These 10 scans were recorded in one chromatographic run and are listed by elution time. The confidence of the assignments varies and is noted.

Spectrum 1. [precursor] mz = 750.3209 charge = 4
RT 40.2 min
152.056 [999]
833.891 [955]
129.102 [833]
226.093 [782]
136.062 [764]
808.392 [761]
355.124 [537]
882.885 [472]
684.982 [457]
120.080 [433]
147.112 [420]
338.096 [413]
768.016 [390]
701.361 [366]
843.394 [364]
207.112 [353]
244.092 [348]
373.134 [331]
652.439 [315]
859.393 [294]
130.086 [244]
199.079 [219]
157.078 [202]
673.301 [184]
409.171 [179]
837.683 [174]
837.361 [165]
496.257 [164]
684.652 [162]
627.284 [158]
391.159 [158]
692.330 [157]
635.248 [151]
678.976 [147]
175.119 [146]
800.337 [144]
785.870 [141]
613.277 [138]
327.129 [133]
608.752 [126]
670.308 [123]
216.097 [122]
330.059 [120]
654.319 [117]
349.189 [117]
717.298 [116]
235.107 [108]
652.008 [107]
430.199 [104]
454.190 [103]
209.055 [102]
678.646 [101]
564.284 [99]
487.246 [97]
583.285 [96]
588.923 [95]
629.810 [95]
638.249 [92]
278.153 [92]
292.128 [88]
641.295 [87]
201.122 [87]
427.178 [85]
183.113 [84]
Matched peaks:
  147.112 y1 +K
  278.153 y2 +M
  349.189 y3 +A
  496.257 y4 +F
  583.285 y5 +S
  808.392 y7 +PQ
  613.277 y10++ +HLS(ph)
  882.885 y15++
  588.923 y15+++
  800.337 y21+++
  244.092 b2 +EN
  373.134 b3 +E
  129.102 y1-H2O
  130.086 y1-NH3
  564.284 y10-H3PO4++
  833.891 y15-H3PO4++
  355.124 b3-H2O
  454.190 b4-H2O
  608.752 b11-H2O++
  216.097 a2
  120.080 immonium F
First choice: ENEVQSSHHGEPPSEEHLS(ph)PQSFAMK
Match confidence: probable
Bond coverage: 11 of 25
Protein: Isoform 2 of 5'-3' exoribonuclease 1 (XRN1, Q8IZH2-2)
Residues: 1330-1355
Residues the ladder does not order: E1-N2, V4-Q5, S6-E11, P12-E16, H17-S19, P20-Q21

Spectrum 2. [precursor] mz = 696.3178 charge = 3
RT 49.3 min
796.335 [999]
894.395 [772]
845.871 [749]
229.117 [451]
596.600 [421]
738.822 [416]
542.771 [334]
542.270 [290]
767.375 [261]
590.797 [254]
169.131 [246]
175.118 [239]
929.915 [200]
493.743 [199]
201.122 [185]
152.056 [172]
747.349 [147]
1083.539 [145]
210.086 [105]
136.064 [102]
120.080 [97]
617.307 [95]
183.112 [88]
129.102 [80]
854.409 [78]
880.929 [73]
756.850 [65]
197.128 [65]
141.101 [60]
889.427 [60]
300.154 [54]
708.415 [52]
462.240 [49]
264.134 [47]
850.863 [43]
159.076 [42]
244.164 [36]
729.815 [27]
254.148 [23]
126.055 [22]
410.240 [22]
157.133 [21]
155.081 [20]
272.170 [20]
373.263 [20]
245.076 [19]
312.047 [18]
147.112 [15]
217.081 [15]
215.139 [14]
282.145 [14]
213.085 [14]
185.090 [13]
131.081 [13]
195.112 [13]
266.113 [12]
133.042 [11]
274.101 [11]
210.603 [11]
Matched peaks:
  175.118 y1 +R
  767.375 y6
  462.240 y7++ +R
  617.307 y9++ +FY
  738.822 y10++ +Y(ph)
  796.335 y11++ +D
  845.871 y12++ +V
  894.395 y13++ +P
  596.600 y13+++
  929.915 y14++ +A
  229.117 b2 +LD
  300.154 b3 +A
  729.815 y10-H2O++
  282.145 b3-H2O
  201.122 a2
  169.131 internal PV-CO
  197.128 internal PV
  120.080 immonium F
First choice: LDAPVDY(ph)FYRPETQHR
Match confidence: confident
Bond coverage: 9 of 15
Protein: General transcription factor 3C polypeptide 5 (GTF3C5, Q9Y5Q8)
Residues: 176-191
Residues the ladder does not order: L1-D2, F8-Y9, P11-H15

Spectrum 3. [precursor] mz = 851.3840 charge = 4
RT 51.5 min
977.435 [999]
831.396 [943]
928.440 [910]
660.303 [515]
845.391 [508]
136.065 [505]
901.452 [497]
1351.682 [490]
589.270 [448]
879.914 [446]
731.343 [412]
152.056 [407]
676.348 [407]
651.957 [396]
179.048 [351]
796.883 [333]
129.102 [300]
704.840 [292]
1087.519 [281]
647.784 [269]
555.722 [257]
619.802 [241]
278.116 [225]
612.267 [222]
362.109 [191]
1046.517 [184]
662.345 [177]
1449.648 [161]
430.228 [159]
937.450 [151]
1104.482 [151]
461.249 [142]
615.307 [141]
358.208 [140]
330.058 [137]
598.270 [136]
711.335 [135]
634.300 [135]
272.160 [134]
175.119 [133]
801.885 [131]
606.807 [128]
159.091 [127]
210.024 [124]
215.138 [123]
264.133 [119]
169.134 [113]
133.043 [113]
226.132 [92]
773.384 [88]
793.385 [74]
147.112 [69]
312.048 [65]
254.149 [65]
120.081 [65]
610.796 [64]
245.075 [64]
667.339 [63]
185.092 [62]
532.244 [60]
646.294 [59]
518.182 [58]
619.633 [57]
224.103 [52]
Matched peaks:
  175.119 y1 +R
  532.244 y6
  589.270 y7 +G
  660.303 y8 +A
  731.343 y9 +A
  901.452 y11 +GL
  1087.519 y12 +W
  704.840 y15++ +PSH
  796.883 y17++ +PS
  977.435 y20++ +PPS(ph)
  651.957 y20+++
  129.102 b2++ +KK
  1449.648 b14
  831.396 y18-H3PO4++
  879.914 y19-H3PO4++
  928.440 y20-H3PO4++
  619.802 b13-H3PO4++
  1351.682 b14-H3PO4
  676.348 b14-H3PO4++
  773.384 b16-H3PO4++
  185.092 internal PS
  362.109 internal PPS(ph)
  159.091 immonium W
First choice: KKGDGVLDS(ph)PDSGLPPS(ph)PSPSHWGLAAGGGGGER
Match confidence: likely
Runners-up: KKGDGVLDSPDS(ph)GLPPS(ph)PSPSHWGLAAGGGGGER, unlikely; KKGDGVLDS(ph)PDSGLPPSPS(ph)PSHWGLAAGGGGGER, unlikely
Positional isomers that this scan does not fully resolve.
Protein: Refilin-B (RFLNB, Q8N5W9)
Residues: 18-51

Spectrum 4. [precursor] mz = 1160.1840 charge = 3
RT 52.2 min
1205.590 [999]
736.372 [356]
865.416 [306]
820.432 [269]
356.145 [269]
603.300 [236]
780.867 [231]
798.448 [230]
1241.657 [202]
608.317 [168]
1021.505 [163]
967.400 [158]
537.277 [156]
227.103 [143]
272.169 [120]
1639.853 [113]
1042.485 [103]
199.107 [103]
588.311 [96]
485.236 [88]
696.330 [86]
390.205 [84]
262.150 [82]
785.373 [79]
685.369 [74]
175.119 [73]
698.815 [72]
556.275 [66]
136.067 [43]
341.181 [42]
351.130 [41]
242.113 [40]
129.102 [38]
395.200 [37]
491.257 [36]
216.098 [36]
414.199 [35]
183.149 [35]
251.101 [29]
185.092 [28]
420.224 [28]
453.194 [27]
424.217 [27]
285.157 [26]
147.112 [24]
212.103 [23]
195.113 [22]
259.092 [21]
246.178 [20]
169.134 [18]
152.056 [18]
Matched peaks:
  175.119 y1 +R
  262.150 y2 +S
  390.205 y3 +Q
  537.277 y4 +F
  608.317 y5 +A
  736.372 y7 +GA
  865.416 y8 +E
  1021.505 y10 +GV
  1205.590 y12 +PS
  603.300 y12++
  780.867 y15++ +PEE
  798.448 b8
  183.149 a2
  185.092 internal PS
  195.113 internal PP
  199.107 internal PE-CO
  216.098 internal QS
  227.103 internal PE
  242.113 internal PSG
  259.092 internal EE
  341.181 internal PSGV
  356.145 internal PEE
  420.224 internal PPPQ
  453.194 internal PPEE
  491.257 internal PPPQA
  588.311 internal PPPPQA
First choice: LPPPPPQAPPEEENES(ph)EPEEPSGVEGAAFQSR
Match confidence: probable
Bond coverage: 11 of 31
Protein: Lysine-specific histone demethylase 1A (KDM1A, O60341)
Residues: 151-182
Residues the ladder does not order: L1-A8, P9-E17, P18-E20, P21-S22, G23-V24, G26-A27

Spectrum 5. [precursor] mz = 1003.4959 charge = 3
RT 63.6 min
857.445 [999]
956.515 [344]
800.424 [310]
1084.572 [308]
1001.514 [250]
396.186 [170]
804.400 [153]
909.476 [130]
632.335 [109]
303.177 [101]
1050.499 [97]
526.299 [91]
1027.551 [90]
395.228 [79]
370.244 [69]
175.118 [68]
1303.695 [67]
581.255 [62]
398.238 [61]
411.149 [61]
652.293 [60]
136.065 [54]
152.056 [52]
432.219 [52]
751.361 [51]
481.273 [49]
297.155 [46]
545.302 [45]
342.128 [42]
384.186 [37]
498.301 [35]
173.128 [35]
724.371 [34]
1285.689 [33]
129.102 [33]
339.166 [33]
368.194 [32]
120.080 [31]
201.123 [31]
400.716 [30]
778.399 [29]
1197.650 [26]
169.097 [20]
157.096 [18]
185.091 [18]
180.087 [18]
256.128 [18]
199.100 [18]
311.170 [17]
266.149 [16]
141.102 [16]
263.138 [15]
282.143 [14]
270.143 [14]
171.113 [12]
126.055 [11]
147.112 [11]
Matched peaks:
  175.118 y1 +R
  303.177 y2 +Q
  432.219 y3 +E
  545.302 y4 +L
  632.335 y5 +S
  800.424 y7 +PA
  400.716 y7++
  857.445 y8 +G
  956.515 y9 +V
  1027.551 y10 +A
  1084.572 y11 +G
  1197.650 y12 +L
  1050.499 y20++
  171.113 b2 +GL
  398.238 b5 +GGL
  526.299 b6 +Q
  909.476 b10
  1303.695 b14
  804.400 y16-H3PO4++
  1001.514 y20-H3PO4++
  1285.689 b14-H2O
  370.244 a5
  498.301 a6
  129.102 internal VG-CO
  141.102 internal PA-CO
  157.096 internal VG
  169.097 internal PA
  173.128 internal LS-CO
  185.091 internal SP
  201.123 internal LS
  256.128 internal PAS
  282.143 internal SPP
  297.155 internal QPA
  342.128 internal PED
  384.186 internal PAQS
  395.228 internal SPPL
First choice: GLGGLQPAQSPPLSPEDS(ph)LGAVGPASLEQR
Match confidence: probable
Bond coverage: 16 of 29
Protein: Reduced folate transporter (SLC19A1, P41440)
Residues: 490-519
Residues the ladder does not order: G1-L2, G3-L5, P7-S10, P11-S14, P15-S18, P24-A25

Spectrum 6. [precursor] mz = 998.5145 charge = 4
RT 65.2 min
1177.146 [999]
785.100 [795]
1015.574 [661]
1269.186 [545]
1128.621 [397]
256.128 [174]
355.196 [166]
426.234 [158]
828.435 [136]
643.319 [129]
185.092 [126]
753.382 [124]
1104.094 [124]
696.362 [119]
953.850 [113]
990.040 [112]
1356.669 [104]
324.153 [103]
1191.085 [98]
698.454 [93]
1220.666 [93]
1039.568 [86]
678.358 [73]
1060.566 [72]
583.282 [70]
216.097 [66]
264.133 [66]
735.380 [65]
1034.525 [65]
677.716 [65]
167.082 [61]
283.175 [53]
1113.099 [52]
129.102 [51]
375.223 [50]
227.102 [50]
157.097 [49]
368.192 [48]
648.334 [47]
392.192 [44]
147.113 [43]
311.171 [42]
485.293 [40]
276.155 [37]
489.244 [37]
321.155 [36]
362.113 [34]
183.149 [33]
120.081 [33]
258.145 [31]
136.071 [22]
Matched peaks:
  147.113 y1 +K
  276.155 y2 +E
  375.223 y3 +V
  1015.574 y18++
  1128.621 y20++ +PE
  1177.146 y21++ +P
  785.100 y21+++
  1220.666 y22++ +S
  1269.186 y23++ +P
  953.850 y27+++
  216.097 b3 +GGT
  129.102 y1-H2O
  258.145 y2-H2O
  311.171 b4-H2O
  368.192 b5-H2O
  583.282 b8-H2O
  696.362 b9-H2O
  753.382 b10-H2O
  1034.525 b13-H3PO4
  157.097 internal PS-CO
  167.082 internal PS-H2O
  185.092 internal PS
  227.102 internal PE
  256.128 internal APS
  324.153 internal PPE
  362.113 internal PPS(ph)
  120.081 immonium F
First choice: GGTLGGGTLGPPS(ph)PPGAPSPPEPGGEIELVFRPHPLLVEK
Match confidence: possible
Runners-up: GGTLGGGT(ph)LGPPSPPGAPSPPEPGGEIELVFRPHPLLVEK, unlikely; GGT(ph)LGGGTLGPPSPPGAPSPPEPGGEIELVFRPHPLLVEK, unlikely
Positional isomers that this scan does not fully resolve.
Protein: E3 ubiquitin-protein ligase RING1 (RING1, Q06587)
Residues: 236-275

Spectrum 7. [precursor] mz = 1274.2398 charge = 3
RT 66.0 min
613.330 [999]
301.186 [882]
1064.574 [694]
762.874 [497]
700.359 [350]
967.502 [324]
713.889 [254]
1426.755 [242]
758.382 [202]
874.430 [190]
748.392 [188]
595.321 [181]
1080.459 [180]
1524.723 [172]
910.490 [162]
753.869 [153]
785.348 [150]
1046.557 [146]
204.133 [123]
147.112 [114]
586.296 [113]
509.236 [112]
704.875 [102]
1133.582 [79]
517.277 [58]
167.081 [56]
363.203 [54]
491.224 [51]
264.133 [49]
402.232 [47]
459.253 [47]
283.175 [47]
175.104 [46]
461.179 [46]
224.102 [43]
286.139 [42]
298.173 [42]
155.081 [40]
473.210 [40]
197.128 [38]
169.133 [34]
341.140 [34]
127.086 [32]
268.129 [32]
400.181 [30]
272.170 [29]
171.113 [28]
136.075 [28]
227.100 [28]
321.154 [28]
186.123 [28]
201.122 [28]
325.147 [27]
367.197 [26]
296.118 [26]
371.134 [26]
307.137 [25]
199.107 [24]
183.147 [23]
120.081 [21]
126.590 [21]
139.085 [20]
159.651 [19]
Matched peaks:
  147.112 y1 +K
  204.133 y2 +G
  301.186 y3 +P
  402.232 y4 +T
  459.253 y5 +G
  613.330 y7 +PG
  700.359 y8 +S
  910.490 y10 +PL
  1064.574 y12 +PG
  1524.723 y16
  762.874 y16++
  1080.459 b10
  186.123 y2-H2O
  283.175 y3-H2O
  595.321 y7-H2O
  1046.557 y12-H2O
  1133.582 y13-H3PO4
  1426.755 y16-H3PO4
  713.889 y16-H3PO4++
  753.869 y16-H2O++
  874.430 y19-H2O++
  785.348 b8-NH3
  127.086 internal PG-CO
  155.081 internal PG
  169.133 internal PV-CO
  171.113 internal VA
  197.128 internal PV
  199.107 internal TP
  201.122 internal SL
  227.100 internal PE
  286.139 internal VAD
  298.173 internal PVT
  400.181 internal VADN
  461.179 internal PPVS(ph)
  136.075 immonium Y
First choice: AMVADNSLYDPES(ph)PVTPSTPGSPPVS(ph)PGPLSPGGTPGK
Match confidence: possible
Runners-up: AMVADNSLYDPESPVT(ph)PSTPGSPPVS(ph)PGPLSPGGTPGK, unlikely; AMVADNSLYDPESPVTPST(ph)PGSPPVS(ph)PGPLSPGGTPGK, unlikely; AMVADNSLYDPESPVTPS(ph)TPGSPPVS(ph)PGPLSPGGTPGK, unlikely
Positional isomers that this scan does not fully resolve.
Protein: RELT-like protein 1 (RELL1, Q8IUW5)
Residues: 136-173

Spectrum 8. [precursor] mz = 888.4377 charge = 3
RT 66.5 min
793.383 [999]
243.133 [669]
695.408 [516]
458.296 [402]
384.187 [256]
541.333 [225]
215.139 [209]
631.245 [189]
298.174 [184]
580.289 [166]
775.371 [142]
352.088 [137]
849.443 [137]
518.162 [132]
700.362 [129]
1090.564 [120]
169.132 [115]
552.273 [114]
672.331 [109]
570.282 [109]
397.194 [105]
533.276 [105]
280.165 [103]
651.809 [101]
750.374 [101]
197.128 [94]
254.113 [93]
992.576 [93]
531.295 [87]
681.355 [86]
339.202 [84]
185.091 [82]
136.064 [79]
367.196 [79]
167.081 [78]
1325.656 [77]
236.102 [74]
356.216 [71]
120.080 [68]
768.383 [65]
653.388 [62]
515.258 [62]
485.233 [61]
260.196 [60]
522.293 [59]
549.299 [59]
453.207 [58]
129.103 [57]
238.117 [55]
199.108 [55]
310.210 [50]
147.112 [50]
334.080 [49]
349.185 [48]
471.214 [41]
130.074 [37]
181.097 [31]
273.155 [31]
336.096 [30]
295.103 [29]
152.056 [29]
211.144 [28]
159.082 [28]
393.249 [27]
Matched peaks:
  147.112 y1 +K
  260.196 y2 +L
  458.296 y4 +PT
  793.383 y7 +PGT(ph)
  397.194 y7++
  243.133 b2 +IE
  356.216 b3 +I
  653.388 b6 +PVT
  129.103 y1-H2O
  541.333 y5-H3PO4
  695.408 y7-H3PO4
  775.371 y7-H2O
  992.576 y10-H3PO4
  580.289 y11-H3PO4++
  672.331 y13-H3PO4++
  215.139 a2
  167.081 internal PS-H2O
  169.132 internal PV-CO
  181.097 internal TP-H2O
  185.091 internal PS
  197.128 internal PV
  199.108 internal TP
  211.144 internal IP
  280.165 internal PVT-H2O
  298.174 internal PVT
  310.210 internal IPV
  334.080 internal PSS(ph)-H2O
  336.096 internal PGT(ph)
  352.088 internal PSS(ph)
  384.187 internal PTGQ
First choice: IEIPVTPTGQSVPSS(ph)PSIPGT(ph)PTLK
Match confidence: likely
Runners-up: IEIPVTPTGQSVPS(ph)SPSIPGT(ph)PTLK, unlikely
Positional isomers that this scan does not fully resolve.
Protein: mRNA (2'-O-methyladenosine-N(6)-)-methyltransferase (PCIF1, Q9H4Z3)
Residues: 130-154

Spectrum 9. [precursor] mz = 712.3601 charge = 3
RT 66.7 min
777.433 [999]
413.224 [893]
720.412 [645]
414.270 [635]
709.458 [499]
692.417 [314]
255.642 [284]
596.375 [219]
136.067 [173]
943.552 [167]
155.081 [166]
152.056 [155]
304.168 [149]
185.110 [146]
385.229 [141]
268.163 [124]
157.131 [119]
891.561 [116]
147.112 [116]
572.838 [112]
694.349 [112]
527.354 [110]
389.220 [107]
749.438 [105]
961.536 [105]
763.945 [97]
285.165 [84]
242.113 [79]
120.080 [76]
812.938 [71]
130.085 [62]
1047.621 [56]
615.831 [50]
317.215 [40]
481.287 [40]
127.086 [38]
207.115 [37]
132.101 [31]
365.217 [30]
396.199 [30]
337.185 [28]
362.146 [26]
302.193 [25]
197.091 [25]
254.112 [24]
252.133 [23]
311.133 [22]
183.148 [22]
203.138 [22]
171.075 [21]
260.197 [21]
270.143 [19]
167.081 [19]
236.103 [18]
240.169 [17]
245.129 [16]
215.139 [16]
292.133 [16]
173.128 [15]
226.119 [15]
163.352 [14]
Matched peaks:
  147.112 y1 +K
  260.197 y2 +L
  317.215 y3 +G
  414.270 y4 +P
  527.354 y5 +L
  694.349 y6 +S(ph)
  285.165 b2 +RQ
  413.224 b3 +Q
  207.115 b3++
  255.642 b4++ +P
  304.168 b5++ +P
  720.412 b6 +L
  777.433 b7 +G
  389.220 b7++
  130.085 y1-NH3
  596.375 y6-H3PO4
  709.458 y7-H3PO4
  812.938 y16-H3PO4++
  396.199 b3-NH3
  615.831 b12-H3PO4++
  385.229 a3
  692.417 a6
  749.438 a7
  127.086 internal GP-CO
  155.081 internal GP
  226.119 internal QP
  242.113 internal GPS
  268.163 internal PLG
  365.217 internal PPLG
First choice: RQQPPLGPSS(ph)SLLS(ph)LPGLK
Match confidence: possible
Runners-up: RQQPPLGPS(ph)SSLLS(ph)LPGLK, unlikely; RQQPPLGPSSS(ph)LLS(ph)LPGLK, unlikely
Positional isomers that this scan does not fully resolve.
Protein: TBC1 domain family member 10B (TBC1D10B, Q4KMP7)
Residues: 648-666

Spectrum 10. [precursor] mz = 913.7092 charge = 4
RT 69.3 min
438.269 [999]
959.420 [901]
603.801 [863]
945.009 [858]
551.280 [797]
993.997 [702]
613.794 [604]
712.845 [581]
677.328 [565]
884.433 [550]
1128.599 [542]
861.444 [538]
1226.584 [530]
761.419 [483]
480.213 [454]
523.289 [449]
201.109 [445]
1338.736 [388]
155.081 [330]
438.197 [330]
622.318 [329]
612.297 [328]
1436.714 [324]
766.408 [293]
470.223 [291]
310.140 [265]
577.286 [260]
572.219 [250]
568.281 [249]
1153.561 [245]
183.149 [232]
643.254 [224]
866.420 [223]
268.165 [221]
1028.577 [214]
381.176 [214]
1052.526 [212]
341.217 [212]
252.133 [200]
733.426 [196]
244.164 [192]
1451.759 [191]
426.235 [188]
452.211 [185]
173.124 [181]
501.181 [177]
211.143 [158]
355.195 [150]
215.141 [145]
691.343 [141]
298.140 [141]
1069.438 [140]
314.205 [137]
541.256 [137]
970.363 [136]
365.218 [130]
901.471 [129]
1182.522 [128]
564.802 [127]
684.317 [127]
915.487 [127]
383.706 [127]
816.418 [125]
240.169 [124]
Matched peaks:
  244.164 y2 +PK
  341.217 y3 +P
  438.269 y4 +P
  959.420 y9
  480.213 y9++
  1226.584 y12 +PGL
  613.794 y12++
  1436.714 y14 +PL
  993.997 y20++
  314.205 b3 +TVL
  884.433 b9
  1052.526 b11 +PA
  1153.561 b12 +T
  861.444 y9-H3PO4
  1128.599 y12-H3PO4
  564.802 y12-H3PO4++
  1338.736 y14-H3PO4
  945.009 y20-H3PO4++
  866.420 b9-H2O
  155.081 internal GP
  183.149 internal LP-CO
  211.143 internal LP
  268.165 internal LGP
  298.140 internal AEP
  310.140 internal PPD
  365.218 internal VAPP
  381.176 internal APPD
  438.197 internal PPDAG
  470.223 internal PATAE
  551.280 internal PPDAGL
First choice: TVLGPDTAEPATAEAAVAPPDAGLPLPGLPAEGS(ph)PPPK
Match confidence: probable
Bond coverage: 11 of 37
Protein: A-kinase anchor protein 1, mitochondrial (AKAP1, Q92667)
Residues: 396-433
Residues the ladder does not order: T1-L3, G4-E9, P10-A11, A13-A18, P19-L24, P25-L26, P27-L29, P30-S34, P37-K38

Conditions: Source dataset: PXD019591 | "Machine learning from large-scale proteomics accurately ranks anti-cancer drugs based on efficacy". Sampled organism(s): Homo sapiens. The sample: material: cancer cell line. The proteins were cleaved with trypsin. The experiment used Q Exactive Plus as its mass spectrometer.